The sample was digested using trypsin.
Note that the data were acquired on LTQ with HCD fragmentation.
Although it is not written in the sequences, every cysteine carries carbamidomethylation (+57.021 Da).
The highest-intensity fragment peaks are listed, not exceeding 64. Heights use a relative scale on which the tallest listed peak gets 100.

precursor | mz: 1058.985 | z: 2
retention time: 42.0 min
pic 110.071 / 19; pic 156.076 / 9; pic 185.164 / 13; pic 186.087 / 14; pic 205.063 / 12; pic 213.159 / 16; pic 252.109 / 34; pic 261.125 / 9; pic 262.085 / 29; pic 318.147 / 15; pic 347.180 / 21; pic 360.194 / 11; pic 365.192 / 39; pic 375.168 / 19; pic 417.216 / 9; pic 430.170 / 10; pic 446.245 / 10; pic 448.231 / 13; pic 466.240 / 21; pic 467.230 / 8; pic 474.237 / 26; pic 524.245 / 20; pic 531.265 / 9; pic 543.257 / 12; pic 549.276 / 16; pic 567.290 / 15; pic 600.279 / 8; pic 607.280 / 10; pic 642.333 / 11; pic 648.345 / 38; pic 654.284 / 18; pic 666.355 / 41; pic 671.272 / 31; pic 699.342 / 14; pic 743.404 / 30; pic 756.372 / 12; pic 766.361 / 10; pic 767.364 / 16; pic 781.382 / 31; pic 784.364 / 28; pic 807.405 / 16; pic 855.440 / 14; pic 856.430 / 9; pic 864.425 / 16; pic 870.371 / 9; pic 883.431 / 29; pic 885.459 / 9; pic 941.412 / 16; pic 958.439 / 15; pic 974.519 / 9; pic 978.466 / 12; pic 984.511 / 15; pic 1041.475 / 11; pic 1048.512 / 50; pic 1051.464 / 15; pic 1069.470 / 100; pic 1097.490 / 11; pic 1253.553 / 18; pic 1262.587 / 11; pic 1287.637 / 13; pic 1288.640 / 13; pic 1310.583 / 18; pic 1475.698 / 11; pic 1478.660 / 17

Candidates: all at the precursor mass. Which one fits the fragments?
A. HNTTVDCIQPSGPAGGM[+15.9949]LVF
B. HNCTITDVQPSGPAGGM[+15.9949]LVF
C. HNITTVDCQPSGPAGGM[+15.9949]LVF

The answer is C.

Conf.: 0.90
Matched peaks:
m/z 110.071: imm H
m/z 185.164: internal-LV-CO
m/z 186.087: internal-AGG
m/z 205.063: internal-GM[+15.9949]
m/z 213.159: internal-LV
m/z 252.109: b2
m/z 261.125: internal-M[+15.9949]L
m/z 262.085: internal-GGM[+15.9949]
m/z 318.147: internal-GM[+15.9949]L
m/z 347.180: b3-H2O
m/z 360.194: internal-M[+15.9949]LV
m/z 365.192: b3
m/z 375.168: internal-GGM[+15.9949]L
m/z 417.216: internal-GM[+15.9949]LV
m/z 448.231: b4-H2O
m/z 466.240: b4
m/z 543.257: internal-PAGGM[+15.9949]L
m/z 549.276: b5-H2O
m/z 567.290: b5
m/z 648.345: b6-H2O
m/z 666.355: b6
m/z 743.404: y8-CH4SO
m/z 781.382: b7
m/z 807.405: y8
m/z 864.425: y9
m/z 870.371: b17²⁺
m/z 941.412: b8
m/z 984.511: y11-CH4SO
m/z 1041.475: a9
m/z 1048.512: y11
m/z 1051.464: b9-H2O
m/z 1069.470: b9
m/z 1253.553: b11
m/z 1310.583: b12
m/z 1478.660: b14